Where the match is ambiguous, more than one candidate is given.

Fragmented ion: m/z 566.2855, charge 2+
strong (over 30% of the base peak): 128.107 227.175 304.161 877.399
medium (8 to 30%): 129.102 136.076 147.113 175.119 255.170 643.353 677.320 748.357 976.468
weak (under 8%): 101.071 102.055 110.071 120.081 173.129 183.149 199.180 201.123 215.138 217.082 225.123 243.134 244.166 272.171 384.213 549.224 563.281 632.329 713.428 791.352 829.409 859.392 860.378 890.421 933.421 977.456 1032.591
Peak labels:
mz,ion
175.119,y1 +R
563.281,y5
677.320,y6 +N
748.357,y7 +A
877.399,y8 +E
976.468,y9 +V
255.170,b2 +(ac)-LV
384.213,b3 +E
859.392,y8-H2O
860.378,y8-NH3
128.107,a1
227.175,a2
102.055,E immonium
Match: (ac)-LVEANTETGR
How sure: moderate, 75%
Alternatives: something else [very weak, 25%]
Measured neutral mass: 1130.556 Da

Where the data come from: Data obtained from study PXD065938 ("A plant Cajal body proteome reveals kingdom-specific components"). The sample material stems from Nicotiana benthamiana. Conditions of this sample: material: leaf nuclear fractions and isolated Cajal bodies; extract: fluorescence-activated sorted nuclei and particles, crosslink reversed; method: label-free, Orbitrap Exploris 480, top20 HCD; pooled peak list. Protease for the digest: trypsin. Note that fragments of known charge are reported as if singly charged.